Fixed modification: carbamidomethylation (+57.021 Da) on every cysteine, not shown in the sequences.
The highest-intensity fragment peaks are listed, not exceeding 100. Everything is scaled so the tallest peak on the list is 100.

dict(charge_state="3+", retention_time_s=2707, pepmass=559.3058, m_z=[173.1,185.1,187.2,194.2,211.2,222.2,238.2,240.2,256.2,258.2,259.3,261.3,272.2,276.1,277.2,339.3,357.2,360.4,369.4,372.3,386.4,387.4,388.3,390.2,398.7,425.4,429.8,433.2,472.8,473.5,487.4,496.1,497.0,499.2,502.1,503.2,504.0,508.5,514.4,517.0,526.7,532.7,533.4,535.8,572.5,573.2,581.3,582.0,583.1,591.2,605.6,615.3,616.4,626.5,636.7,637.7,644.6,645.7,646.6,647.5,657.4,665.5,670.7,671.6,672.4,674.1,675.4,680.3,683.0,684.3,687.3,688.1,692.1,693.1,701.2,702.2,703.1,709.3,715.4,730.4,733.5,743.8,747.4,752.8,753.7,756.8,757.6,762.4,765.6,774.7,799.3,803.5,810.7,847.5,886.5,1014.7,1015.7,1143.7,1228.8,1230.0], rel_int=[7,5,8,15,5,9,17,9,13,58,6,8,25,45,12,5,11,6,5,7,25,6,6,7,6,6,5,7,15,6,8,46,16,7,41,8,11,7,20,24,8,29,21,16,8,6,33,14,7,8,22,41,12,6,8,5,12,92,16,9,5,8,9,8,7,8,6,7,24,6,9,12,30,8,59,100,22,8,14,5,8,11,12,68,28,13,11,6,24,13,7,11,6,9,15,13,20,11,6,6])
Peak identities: [(276.1, "y2 +EK"), (591.2, "y4 +WE"), (747.4, "y5 +R"), (517.0, "y8^2 +ALT"), (581.3, "y9^2 +E"), (645.7, "y10^2 +K"), (702.2, "y11^2 +I"), (752.8, "y12^2 +T"), (502.1, "y12^3"), (535.8, "y13^3 +T"), (173.1, "b2 +AT"), (644.6, "b6"), (715.4, "b7 +A"), (701.2, "b12^2"), (765.6, "b13^2 +E"), (730.4, "y5-NH3"), (256.2, "b3-H2O"), (692.1, "b12-H2O^2"), (258.2, "b5^2 or y2-H2O")]
Candidates:
* ATTIKEALTRWEEK (99%)
Modified residues: none
Formula: C74H122N20O24
Calculated mass: 1674.8941 Da
Intensity explained: 42%
Backbone bonds with an ion: 11 of 13
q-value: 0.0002
From protein: Dynein axonemal light chain 1 (DNAL1, A0A8D1DST7)
Location: 34-47
Residues whose order the peaks leave open: L8-T9, W11-E12

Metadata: The biological source of the sample is Sus scrofa domesticus. Conditions of this sample: strain: Pietrain; material: epididymal spermatozoa; health: mature fertile; fraction: gel band 15; extract: SDS extraction, SDS-PAGE in-gel tryptic digest. Digestion: trypsin. Fragmentation by CID; spectra measured on LTQ Orbitrap Velos. The fragment scans are low resolution (about ±0.5 m/z).